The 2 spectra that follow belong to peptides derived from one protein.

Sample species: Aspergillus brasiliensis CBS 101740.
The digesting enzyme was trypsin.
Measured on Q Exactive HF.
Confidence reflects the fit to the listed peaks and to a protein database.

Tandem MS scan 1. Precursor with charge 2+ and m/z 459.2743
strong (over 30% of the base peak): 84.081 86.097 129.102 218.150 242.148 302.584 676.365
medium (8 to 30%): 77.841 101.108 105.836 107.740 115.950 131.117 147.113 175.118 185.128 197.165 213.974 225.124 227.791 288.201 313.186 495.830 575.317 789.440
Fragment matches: 84.081 Imm-K-17; 86.097 Imm-L/I; 101.108 a1; 175.118 y1; 242.148 b5-18^2; 288.201 y2; 575.317 y5; 676.365 y6; 789.440 y7
Best hit: KLTSAELR (almost certain, 99%)

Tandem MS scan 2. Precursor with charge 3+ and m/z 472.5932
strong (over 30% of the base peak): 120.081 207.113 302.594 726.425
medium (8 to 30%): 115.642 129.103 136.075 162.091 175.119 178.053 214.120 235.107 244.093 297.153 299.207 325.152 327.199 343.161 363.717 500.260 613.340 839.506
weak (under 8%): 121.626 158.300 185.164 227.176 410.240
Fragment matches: 120.081 Imm-F; 175.119 y1; 207.113 a2; 214.120 int. GGV; 227.176 int. II; 235.107 b2; 244.093 int. EGG; 343.161 int. EGGV; 363.717 y6^2; 500.260 y4; 613.340 y5; 726.425 y6; 839.506 y7
Best hit: SFEGGVIIITHSR (almost certain, 99%)

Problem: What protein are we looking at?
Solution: ABC transporter domain-containing protein (ASPBRDRAFT_29354, A0A1L9UKX1).

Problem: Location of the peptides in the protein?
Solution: SFEGGVIIITHSR (964-976), KLTSAELR (1035-1042).

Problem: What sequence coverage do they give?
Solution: Residue count: 21 covered of 1064 total (2%).